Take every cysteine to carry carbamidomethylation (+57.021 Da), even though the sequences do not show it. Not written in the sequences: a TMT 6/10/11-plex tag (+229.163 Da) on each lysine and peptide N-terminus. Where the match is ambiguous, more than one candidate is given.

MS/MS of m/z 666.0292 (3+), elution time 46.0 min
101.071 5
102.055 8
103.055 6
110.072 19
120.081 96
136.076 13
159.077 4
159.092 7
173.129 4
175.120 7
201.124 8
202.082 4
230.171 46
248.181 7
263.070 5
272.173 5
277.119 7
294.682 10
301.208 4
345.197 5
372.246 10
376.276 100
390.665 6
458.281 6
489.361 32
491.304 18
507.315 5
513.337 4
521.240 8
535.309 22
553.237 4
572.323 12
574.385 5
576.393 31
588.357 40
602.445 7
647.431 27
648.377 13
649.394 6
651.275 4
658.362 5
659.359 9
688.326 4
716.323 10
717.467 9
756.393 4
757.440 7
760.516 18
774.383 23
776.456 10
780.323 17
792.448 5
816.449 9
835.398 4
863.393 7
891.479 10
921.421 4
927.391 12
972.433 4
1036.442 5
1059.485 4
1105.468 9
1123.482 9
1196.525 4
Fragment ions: y1 376.276; whole tag 230.171; y2 489.361; y3 576.393; y4 647.431; b5 774.383; y5 760.516; b3 572.323; y5-NH3++ 372.246; b4 659.359; b8-H2O 1105.468; b8 1123.482; b2 458.281; b7 1036.442; b1 345.197; b6 921.421; b8-CH4SO 1059.485
Candidate: DLNSDM[Oxidation]DSILASLK
Confidence: 99%
Modifications: oxidation on M6
Chemical formula: C79[13C]8H148N18[15N]2O30S
Monoisotopic mass: 1995.0600 Da
Precursor error: +2.9 ppm
Bonds covered: 13 of 13
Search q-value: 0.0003
Protein match: Trifunctional enzyme subunit alpha, mitochondrial (HADHA, P40939)
Precursor neutral mass: 1995.066 Da
Stretches of unproven order: none

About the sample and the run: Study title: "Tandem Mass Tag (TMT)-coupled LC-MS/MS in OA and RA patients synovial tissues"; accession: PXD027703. The sample material stems from Homo sapiens. Sample details: run type: fraction series; material: synovial tissue; mixed groups: rheumatoid arthritis pools and osteoarthritis pools; extract: high pH reversed-phase peptide fraction. Digestion: trypsin. MS instrument: Q Exactive | fragmentation: HCD.